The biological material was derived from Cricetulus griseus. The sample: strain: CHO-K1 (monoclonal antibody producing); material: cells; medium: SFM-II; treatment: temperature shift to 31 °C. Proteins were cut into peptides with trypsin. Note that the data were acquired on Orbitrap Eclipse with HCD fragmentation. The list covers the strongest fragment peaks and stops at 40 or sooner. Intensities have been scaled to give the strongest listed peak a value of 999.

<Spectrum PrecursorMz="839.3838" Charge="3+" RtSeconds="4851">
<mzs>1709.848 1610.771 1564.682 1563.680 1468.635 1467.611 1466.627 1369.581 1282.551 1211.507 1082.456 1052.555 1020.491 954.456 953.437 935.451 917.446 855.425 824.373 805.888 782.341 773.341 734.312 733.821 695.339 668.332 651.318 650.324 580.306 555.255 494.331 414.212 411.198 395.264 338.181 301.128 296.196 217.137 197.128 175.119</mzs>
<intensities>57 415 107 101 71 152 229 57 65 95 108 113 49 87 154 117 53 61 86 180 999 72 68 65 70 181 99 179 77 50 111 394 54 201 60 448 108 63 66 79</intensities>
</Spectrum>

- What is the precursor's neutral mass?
  A neutral mass of 2515.130 Da follows from (m/z − 1.00728) × 3.

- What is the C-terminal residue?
  R (arginine).

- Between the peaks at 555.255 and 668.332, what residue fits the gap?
  Observed difference: 113.077. Matching residue: leucine or isoleucine (L/I). Residue mass: 113.084.

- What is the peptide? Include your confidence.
  NPGAAGSLPSTPPSAEEEEDELYR (confidence 99%)

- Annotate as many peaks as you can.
  y1 (175.119), y2 (338.181), b5 (411.198), b7 (555.255), y4 (580.306), b8-H2O (650.324), b8-NH3 (651.318), b8 (668.332), y5 (695.339), y12++ (733.821), y13-H2O++ (773.341), y13++ (782.341), y6 (824.373), b11-H2O (935.451), y7 (953.437), y8 (1082.456), y9 (1211.507), y10 (1282.551), y11 (1369.581), y12 (1466.627), y13 (1563.680), y13 iso1 (1564.682)

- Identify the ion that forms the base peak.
  The ion y13++ gives the peak at m/z 782.341; it corresponds to the last 13 residues (PPSAEEEEDELYR), charge 2+.